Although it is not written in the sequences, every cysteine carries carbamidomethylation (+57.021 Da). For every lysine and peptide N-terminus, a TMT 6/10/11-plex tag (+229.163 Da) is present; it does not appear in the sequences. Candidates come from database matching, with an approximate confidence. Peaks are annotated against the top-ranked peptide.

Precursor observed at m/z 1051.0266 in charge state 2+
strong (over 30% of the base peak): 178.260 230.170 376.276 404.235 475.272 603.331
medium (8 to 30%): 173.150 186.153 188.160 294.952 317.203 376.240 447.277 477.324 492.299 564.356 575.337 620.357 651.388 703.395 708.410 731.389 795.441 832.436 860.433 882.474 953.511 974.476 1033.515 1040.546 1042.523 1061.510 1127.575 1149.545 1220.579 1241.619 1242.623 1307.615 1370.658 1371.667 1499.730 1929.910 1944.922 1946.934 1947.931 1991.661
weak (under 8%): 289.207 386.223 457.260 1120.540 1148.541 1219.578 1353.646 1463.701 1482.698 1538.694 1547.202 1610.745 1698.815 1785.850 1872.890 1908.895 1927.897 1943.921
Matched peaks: y1 at 376.28, y2 at 477.32, y3 at 564.36, y4 at 651.39, y5 at 708.41, y6 at 795.44, y7 at 882.47, y8 at 953.51, y9 at 1040.55, y10 at 1127.58, y11 at 1241.62, y12 at 1370.66, b1 at 317.20, b2 at 404.24, b3 at 475.27, b4 at 603.33, b5 at 731.39, b6 at 860.43, b7 at 974.48, b8 at 1061.51, b9 at 1148.54, b10 at 1219.58, y12-NH3 at 1353.65, b2-H2O at 386.22, b3-H2O at 457.26, a1 at 289.21, a2 at 376.24, a3 at 447.28, a4 at 575.34, a5 at 703.40, a6 at 832.44, a8 at 1033.52, a9 at 1120.54, intact tag at 230.17, b9 13C at 1149.55, y11 13C at 1242.62
Candidate peptides: {"SSAQQENSSASSGSSTK": 0.99}
PTMs: only the fixed ones
Molecular formula: C77[13C]8H143N23[15N]2O36
Theoretical neutral mass: 2100.0337 Da
Precursor error: +2.4 ppm
Share of listed intensity explained: 66%
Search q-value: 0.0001
Observed mass: 2100.039 Da

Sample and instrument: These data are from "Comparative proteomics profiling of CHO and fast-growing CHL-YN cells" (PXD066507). Organism: Cricetulus griseus. Sample details: tmt channels: CHO-K1-IgG cells, CHL-YN-IgG cells, lung tissue (triplicates); fraction: 24. Cleaved with trypsin. Instrument: Orbitrap Fusion Lumos, HCD.